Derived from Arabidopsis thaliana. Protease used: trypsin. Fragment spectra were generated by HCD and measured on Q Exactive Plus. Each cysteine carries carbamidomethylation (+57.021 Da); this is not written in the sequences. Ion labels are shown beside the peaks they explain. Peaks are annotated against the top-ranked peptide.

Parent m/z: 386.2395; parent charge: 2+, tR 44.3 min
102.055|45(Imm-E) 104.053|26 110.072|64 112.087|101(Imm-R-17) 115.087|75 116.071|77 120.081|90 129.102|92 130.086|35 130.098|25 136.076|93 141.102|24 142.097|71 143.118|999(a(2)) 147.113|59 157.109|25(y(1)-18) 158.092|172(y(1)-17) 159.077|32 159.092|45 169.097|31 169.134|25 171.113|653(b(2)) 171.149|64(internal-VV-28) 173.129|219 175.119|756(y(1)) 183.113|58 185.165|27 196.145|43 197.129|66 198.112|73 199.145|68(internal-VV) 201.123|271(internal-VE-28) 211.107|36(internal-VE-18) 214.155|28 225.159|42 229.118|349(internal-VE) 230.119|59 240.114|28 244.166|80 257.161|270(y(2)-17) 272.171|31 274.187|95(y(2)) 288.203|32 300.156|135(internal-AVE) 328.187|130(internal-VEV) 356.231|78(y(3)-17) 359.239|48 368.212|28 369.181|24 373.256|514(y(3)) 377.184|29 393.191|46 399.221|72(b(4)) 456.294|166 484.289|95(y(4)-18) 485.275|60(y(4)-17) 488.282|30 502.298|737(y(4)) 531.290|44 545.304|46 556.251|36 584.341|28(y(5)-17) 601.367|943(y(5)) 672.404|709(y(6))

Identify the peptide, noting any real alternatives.
1. VAVEVVR - very strong, 99%

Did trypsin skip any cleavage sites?
Zero missed sites.

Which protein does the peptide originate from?
Small ribosomal subunit protein uS17c (RPS17, P16180), residues 66 to 72; the same sequence is also encoded elsewhere (other genes: 1).